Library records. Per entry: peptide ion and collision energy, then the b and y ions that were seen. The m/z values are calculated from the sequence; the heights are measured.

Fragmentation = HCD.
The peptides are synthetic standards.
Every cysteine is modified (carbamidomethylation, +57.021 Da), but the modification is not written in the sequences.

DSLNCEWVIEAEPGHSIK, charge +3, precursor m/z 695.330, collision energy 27
mz:147.113; int:17; annotation:y1
mz:203.066; int:19; annotation:b2
mz:319.685; int:19; annotation:y6++
mz:347.229; int:6; annotation:y3
mz:430.193; int:6; annotation:b4
mz:484.246; int:4; annotation:y9++
mz:540.788; int:18; annotation:y10++
mz:541.309; int:7; annotation:y5
mz:590.322; int:4; annotation:y11++
mz:638.362; int:100; annotation:y6
mz:683.362; int:29; annotation:y12++
mz:747.883; int:15; annotation:y13++
mz:767.405; int:27; annotation:y7
mz:827.898; int:41; annotation:y14++
mz:838.442; int:55; annotation:y8
mz:884.920; int:75; annotation:y15++
mz:905.346; int:15; annotation:b7
mz:967.484; int:60; annotation:y9
mz:1004.414; int:19; annotation:b8
mz:1080.568; int:60; annotation:y10
mz:1179.637; int:19; annotation:y11
mz:1365.716; int:7; annotation:y12

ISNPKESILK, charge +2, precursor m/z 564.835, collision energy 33
mz:147.113; int:56; annotation:y1
mz:201.123; int:23; annotation:b2
mz:260.197; int:30; annotation:y2
mz:315.166; int:7; annotation:b3
mz:359.229; int:3; annotation:y6++
mz:373.281; int:4; annotation:y3
mz:378.698; int:1; annotation:b7++
mz:407.755; int:70; annotation:y7++
mz:412.219; int:2; annotation:b4
mz:460.313; int:17; annotation:y4
mz:464.777; int:32; annotation:y8++
mz:508.293; int:58; annotation:y9++
mz:540.314; int:2; annotation:b5
mz:589.356; int:25; annotation:y5
mz:669.357; int:17; annotation:b6
mz:717.451; int:17; annotation:y6
mz:756.389; int:24; annotation:b7
mz:814.503; int:100; annotation:y7
mz:869.473; int:19; annotation:b8
mz:928.546; int:18; annotation:y8
mz:982.557; int:4; annotation:b9
mz:1015.578; int:25; annotation:y9

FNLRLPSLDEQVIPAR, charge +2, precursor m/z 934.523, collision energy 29
mz:175.119; int:25; annotation:y1
mz:262.119; int:12; annotation:b2
mz:343.209; int:38; annotation:y3
mz:531.304; int:25; annotation:b4
mz:644.388; int:12; annotation:b5
mz:657.346; int:12; annotation:b11++
mz:683.420; int:12; annotation:y6
mz:812.462; int:100; annotation:y7
mz:1056.584; int:88; annotation:b9
mz:1224.658; int:62; annotation:y11
mz:1337.742; int:25; annotation:y12
mz:1525.837; int:25; annotation:b13

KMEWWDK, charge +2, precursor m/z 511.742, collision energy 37
mz:147.113; int:74; annotation:y1
mz:260.143; int:11; annotation:b2
mz:262.140; int:91; annotation:y2
mz:288.136; int:17; annotation:b4++
mz:389.185; int:13; annotation:b3
mz:448.219; int:100; annotation:y3
mz:575.265; int:11; annotation:b4
mz:634.298; int:60; annotation:y4
mz:761.344; int:2; annotation:b5
mz:763.341; int:45; annotation:y5
mz:876.371; int:6; annotation:b6
mz:894.381; int:68; annotation:y6

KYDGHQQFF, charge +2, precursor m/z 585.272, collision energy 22
mz:166.086; int:9; annotation:y1
mz:292.166; int:3; annotation:b2
mz:313.155; int:22; annotation:y2
mz:365.169; int:2; annotation:b6++
mz:407.193; int:5; annotation:b3
mz:429.199; int:34; annotation:b7++
mz:441.213; int:5; annotation:y3
mz:464.214; int:2; annotation:b4
mz:502.733; int:100; annotation:b8++
mz:569.272; int:5; annotation:y4
mz:601.273; int:16; annotation:b5
mz:706.331; int:2; annotation:y5
mz:729.331; int:13; annotation:b6
mz:763.352; int:5; annotation:y6
mz:857.390; int:22; annotation:b7
mz:878.379; int:8; annotation:y7
mz:1004.458; int:3; annotation:b8
mz:1041.443; int:13; annotation:y8

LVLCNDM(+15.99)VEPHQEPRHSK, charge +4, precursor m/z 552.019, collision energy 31
mz:147.113; int:2; annotation:y1
mz:213.160; int:68; annotation:b2
mz:234.145; int:4; annotation:y2
mz:312.682; int:15; annotation:y5++
mz:326.244; int:2; annotation:b3
mz:371.204; int:2; annotation:y3
mz:372.528; int:6; annotation:y9+++
mz:441.233; int:1; annotation:y7++
mz:509.762; int:23; annotation:y8++
mz:558.289; int:100; annotation:y9++
mz:573.934; int:6; annotation:y14+++
mz:622.810; int:18; annotation:y10++
mz:624.358; int:26; annotation:y5
mz:627.277; int:43; annotation:y15+++
mz:664.972; int:22; annotation:y16+++
mz:672.344; int:26; annotation:y11++
mz:715.344; int:5; annotation:b6
mz:745.862; int:22; annotation:y12++
mz:753.400; int:10; annotation:y6
mz:803.376; int:27; annotation:y13++
mz:860.397; int:69; annotation:y14++
mz:862.380; int:6; annotation:b7
mz:881.459; int:16; annotation:y7
mz:940.412; int:32; annotation:y15++
mz:1018.518; int:1; annotation:y8
mz:1115.570; int:19; annotation:y9
mz:1244.613; int:2; annotation:y10

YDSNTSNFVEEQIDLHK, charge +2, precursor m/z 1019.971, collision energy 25
mz:279.098; int:22; annotation:b2
mz:284.172; int:44; annotation:y2
mz:397.256; int:44; annotation:y3
mz:480.173; int:11; annotation:b4
mz:512.283; int:67; annotation:y4
mz:581.220; int:33; annotation:b5
mz:625.367; int:22; annotation:y5
mz:753.425; int:33; annotation:y6
mz:837.410; int:22; annotation:y14++
mz:880.926; int:100; annotation:y15++
mz:882.468; int:44; annotation:y7
mz:929.364; int:22; annotation:b8
mz:938.440; int:22; annotation:y16++
mz:946.919; int:22; annotation:b16++
mz:1028.432; int:22; annotation:b9
mz:1110.579; int:100; annotation:y9
mz:1257.647; int:67; annotation:y10
mz:1371.690; int:44; annotation:y11
mz:1458.722; int:67; annotation:y12
mz:1559.770; int:22; annotation:y13

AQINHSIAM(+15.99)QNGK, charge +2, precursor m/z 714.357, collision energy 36
mz:147.113; int:10; annotation:y1
mz:200.103; int:100; annotation:b2
mz:204.134; int:30; annotation:y2
mz:313.187; int:9; annotation:b3
mz:318.177; int:24; annotation:y3
mz:418.225; int:2; annotation:b8++
mz:427.230; int:3; annotation:b4
mz:446.236; int:10; annotation:y4
mz:501.245; int:8; annotation:y9++
mz:558.267; int:3; annotation:y10++
mz:564.289; int:15; annotation:b5
mz:593.271; int:6; annotation:y5
mz:614.809; int:2; annotation:y11++
mz:651.321; int:26; annotation:b6
mz:664.308; int:14; annotation:y6
mz:764.405; int:14; annotation:b7
mz:777.392; int:5; annotation:y7
mz:835.442; int:20; annotation:b8
mz:864.424; int:17; annotation:y8
mz:982.477; int:6; annotation:b9
mz:1001.483; int:8; annotation:y9
mz:1115.526; int:6; annotation:y10
mz:1224.579; int:2; annotation:b11
mz:1228.610; int:2; annotation:y11

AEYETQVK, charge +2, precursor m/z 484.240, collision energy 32
mz:147.113; int:8; annotation:y1
mz:201.087; int:47; annotation:b2
mz:246.181; int:14; annotation:y2
mz:364.150; int:2; annotation:b3
mz:374.240; int:8; annotation:y3
mz:384.200; int:4; annotation:y6++
mz:475.287; int:50; annotation:y4
mz:604.330; int:45; annotation:y5
mz:767.393; int:100; annotation:y6
mz:896.436; int:5; annotation:y7

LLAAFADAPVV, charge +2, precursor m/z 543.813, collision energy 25
mz:118.086; int:57; annotation:y1
mz:217.155; int:11; annotation:y2
mz:227.175; int:32; annotation:b2
mz:298.213; int:14; annotation:b3
mz:314.207; int:69; annotation:y3
mz:369.250; int:8; annotation:b4
mz:385.245; int:12; annotation:y4
mz:516.318; int:10; annotation:b5
mz:571.309; int:5; annotation:y6
mz:587.355; int:5; annotation:b6
mz:702.382; int:25; annotation:b7
mz:773.419; int:100; annotation:b8
mz:870.472; int:12; annotation:b9
mz:969.540; int:21; annotation:b10

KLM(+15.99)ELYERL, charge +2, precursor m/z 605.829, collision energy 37
mz:132.102; int:3; annotation:y1
mz:242.186; int:21; annotation:b2
mz:288.203; int:35; annotation:y2
mz:389.222; int:6; annotation:b3
mz:417.246; int:18; annotation:y3
mz:518.264; int:3; annotation:b4
mz:540.281; int:6; annotation:b8++
mz:580.309; int:88; annotation:y4
mz:631.348; int:6; annotation:b5
mz:693.393; int:85; annotation:y5
mz:822.436; int:100; annotation:y6
mz:969.471; int:56; annotation:y7
mz:1082.555; int:26; annotation:y8